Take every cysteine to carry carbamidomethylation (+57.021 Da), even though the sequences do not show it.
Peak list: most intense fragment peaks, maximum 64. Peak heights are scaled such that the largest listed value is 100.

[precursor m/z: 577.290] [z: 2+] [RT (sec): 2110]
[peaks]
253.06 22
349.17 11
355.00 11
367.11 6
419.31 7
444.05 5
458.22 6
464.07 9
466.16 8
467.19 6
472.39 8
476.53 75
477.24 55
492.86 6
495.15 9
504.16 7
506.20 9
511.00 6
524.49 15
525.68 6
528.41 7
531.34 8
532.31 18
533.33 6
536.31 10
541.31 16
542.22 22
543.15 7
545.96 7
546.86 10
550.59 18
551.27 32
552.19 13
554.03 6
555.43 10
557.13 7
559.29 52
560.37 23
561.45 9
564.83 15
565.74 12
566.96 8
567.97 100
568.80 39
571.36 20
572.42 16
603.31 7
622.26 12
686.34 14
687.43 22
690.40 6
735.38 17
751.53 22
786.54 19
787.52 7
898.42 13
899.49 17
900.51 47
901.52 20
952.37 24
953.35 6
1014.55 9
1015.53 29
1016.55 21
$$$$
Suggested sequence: AALYLASDDSK [near certain, 99%]
Monoisotopic mass: 1152.5663 Da; Matched intensity: 23%; Cleavages seen: 7 of 10; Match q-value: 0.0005; Neutral mass: 1152.565 Da
Peak annotations: 349.17 = y3 +DSK, 464.07 = y4 +D, 551.27 = y5 +S, 622.26 = y6 +A, 735.38 = y7 +L, 898.42 = y8 +Y, 506.20 = y9^2 +L, 419.31 = b4, 532.31 = b5 +L, 603.31 = b6 +A, 690.40 = b7 +S, 567.97 = p-H2O^2, 552.19 = y5 13C

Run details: The digestion used trypsin. Precursor fragmentation: CID. The fragment scans are low resolution (about ±0.5 m/z).